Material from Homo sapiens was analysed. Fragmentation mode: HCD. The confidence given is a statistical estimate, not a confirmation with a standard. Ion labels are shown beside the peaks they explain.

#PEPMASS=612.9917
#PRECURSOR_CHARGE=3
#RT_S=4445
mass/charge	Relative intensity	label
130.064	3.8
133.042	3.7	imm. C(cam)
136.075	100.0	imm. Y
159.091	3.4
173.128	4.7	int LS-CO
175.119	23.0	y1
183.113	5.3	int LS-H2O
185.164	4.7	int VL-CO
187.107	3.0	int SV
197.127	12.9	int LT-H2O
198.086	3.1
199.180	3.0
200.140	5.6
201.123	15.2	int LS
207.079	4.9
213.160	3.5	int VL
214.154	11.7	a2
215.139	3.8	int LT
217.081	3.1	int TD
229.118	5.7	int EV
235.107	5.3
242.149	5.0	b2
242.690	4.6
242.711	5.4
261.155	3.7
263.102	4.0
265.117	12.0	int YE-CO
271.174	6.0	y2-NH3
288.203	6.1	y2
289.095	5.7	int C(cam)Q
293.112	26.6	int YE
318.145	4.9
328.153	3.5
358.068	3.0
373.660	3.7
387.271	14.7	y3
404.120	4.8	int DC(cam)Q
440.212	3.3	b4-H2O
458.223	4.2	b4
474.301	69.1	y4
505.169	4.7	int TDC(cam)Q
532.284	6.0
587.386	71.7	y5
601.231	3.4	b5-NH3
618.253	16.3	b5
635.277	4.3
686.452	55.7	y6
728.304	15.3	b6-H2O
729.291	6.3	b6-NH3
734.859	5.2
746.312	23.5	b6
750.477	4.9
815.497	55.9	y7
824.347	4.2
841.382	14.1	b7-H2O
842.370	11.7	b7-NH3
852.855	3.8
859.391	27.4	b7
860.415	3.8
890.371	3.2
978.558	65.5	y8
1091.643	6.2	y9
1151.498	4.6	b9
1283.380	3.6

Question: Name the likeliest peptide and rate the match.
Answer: QLTDC(cam)QIYEVLSVIR
Chance of being right: 99%